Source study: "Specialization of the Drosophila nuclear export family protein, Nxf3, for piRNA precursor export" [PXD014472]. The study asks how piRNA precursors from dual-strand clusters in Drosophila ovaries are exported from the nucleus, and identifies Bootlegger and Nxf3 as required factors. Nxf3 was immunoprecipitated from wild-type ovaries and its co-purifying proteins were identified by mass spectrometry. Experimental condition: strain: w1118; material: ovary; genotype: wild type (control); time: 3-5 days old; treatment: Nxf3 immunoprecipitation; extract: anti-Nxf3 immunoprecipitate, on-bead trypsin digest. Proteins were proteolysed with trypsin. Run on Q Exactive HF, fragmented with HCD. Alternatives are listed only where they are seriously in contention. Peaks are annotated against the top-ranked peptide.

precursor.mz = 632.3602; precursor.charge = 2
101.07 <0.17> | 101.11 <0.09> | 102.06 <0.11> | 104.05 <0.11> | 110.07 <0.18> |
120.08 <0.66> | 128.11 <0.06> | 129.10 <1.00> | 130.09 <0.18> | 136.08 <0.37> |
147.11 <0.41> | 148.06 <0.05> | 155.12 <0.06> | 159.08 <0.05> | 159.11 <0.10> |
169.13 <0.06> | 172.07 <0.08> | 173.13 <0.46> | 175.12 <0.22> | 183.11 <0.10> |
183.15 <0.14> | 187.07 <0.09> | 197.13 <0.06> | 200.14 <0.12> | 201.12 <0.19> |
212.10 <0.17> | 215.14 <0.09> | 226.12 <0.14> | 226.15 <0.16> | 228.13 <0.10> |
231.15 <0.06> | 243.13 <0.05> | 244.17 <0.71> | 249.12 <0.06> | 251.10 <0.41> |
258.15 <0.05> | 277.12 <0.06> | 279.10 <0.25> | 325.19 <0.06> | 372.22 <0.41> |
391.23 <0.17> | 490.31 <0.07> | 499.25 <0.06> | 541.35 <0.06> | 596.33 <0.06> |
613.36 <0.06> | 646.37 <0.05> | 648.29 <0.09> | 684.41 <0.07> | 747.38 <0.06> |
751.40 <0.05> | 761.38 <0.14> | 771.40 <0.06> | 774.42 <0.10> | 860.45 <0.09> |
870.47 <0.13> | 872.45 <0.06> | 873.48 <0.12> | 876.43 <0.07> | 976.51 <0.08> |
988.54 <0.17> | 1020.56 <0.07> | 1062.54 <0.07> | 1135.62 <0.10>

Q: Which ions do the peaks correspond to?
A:
101.11  a1
102.06  immonium E
120.08  immonium F
129.10  y1-H2O
130.09  y1-NH3
147.11  y1
226.15  y2-H2O
244.17  y2
391.23  y3
490.31  y4
774.42  b7
873.48  b8
988.54  y9
1020.56  b9
1135.62  y10

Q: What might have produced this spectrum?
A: KFANALEVFPK
Conf.: 99%

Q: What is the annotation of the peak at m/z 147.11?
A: The identity of the m/z 147.11 peak is y1: the last residue (K), charge 1+.